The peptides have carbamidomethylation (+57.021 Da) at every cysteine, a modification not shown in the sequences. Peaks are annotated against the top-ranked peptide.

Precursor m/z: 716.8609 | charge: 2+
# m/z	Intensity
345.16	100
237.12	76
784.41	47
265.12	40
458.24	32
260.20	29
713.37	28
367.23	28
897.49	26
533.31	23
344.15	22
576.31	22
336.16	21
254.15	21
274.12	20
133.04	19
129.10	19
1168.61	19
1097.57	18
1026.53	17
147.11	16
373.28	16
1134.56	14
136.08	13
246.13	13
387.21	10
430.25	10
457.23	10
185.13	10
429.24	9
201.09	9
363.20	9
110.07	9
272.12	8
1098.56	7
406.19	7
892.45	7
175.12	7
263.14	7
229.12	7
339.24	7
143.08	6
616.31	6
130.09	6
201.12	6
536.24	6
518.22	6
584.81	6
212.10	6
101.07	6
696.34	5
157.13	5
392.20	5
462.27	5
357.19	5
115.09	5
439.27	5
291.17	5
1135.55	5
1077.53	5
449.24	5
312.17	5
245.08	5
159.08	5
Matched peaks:
363.20	y3 +SSR[Methyl]
462.27	y4 +V
576.31	y5 +N
713.37	y6 +H
357.19	y6^2
784.41	y7 +A
897.49	y8 +I
449.24	y8^2
1026.53	y9 +E
1097.57	y10 +A
1168.61	y11 +A
584.81	y11^2
265.12	b2 +TY
336.16	b3 +A
536.24	b5 +AE
696.34	y6-17
518.22	b5-18
237.12	a2
115.09	int AA-28
143.08	int AA
157.13	int IA-28
185.13	int IA
201.09	int AE
272.12	int AAE
110.07	imm H
136.08	imm Y
Match: TYAAEIAHNVSSR[Methyl]
Confidence: possible, 50%
Lower-ranked matches: other (possible, 50%)
Measured neutral mass: 1431.707 Da

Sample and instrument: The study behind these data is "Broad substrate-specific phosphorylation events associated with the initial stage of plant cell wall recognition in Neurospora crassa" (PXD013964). The sample was sourced from Neurospora crassa. The sample: strain: FGSC 2489; genotype: wild type; medium: Vogel's salts, pre-grown on 2% sucrose; treatment: cellobiose; dose: 0.5%; time: 2 minute. Digestion: trypsin. For these measurements the instrument was Q Exactive.